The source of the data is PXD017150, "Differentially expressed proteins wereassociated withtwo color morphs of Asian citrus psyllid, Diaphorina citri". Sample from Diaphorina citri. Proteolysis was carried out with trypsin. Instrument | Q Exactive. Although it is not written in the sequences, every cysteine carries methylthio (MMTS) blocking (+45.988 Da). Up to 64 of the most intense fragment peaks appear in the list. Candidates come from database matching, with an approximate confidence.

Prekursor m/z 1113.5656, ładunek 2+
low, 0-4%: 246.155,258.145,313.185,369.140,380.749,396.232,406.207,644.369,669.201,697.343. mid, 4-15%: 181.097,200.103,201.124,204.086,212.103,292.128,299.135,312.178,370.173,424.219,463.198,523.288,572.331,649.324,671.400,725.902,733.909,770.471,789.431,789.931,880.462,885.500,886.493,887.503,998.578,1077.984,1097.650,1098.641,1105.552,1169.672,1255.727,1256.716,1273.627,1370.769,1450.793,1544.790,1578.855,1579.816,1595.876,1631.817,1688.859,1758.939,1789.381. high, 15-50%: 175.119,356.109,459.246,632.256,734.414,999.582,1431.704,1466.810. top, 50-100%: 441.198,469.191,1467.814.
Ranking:
1) [-17.0265]-QEDIYQPNSAVLDVVIFHR - 99%
PTMs: cyclisation to pyroglutamate on the N-terminus | Matched intensity: 49% | Species: Diaphorina citri | Neutral mass: 2225.117 Da
Interpreted peaks: y1 (175.12); y2 (312.18); y3 (459.25); y4 (572.33); y5 (671.40); y6 (770.47); y7 (885.50); y8 (998.58); y9 (1097.65); y11 (1255.73); y13 (1466.81); y13++ (733.91); b3 (356.11); b4 (469.19); b5 (632.26); y14-NH3++ (789.43); a4 (441.20); int. SAV (258.15); int. PNS (299.14); int. PNSA (370.17); y14-NH3++ M+1 (789.93)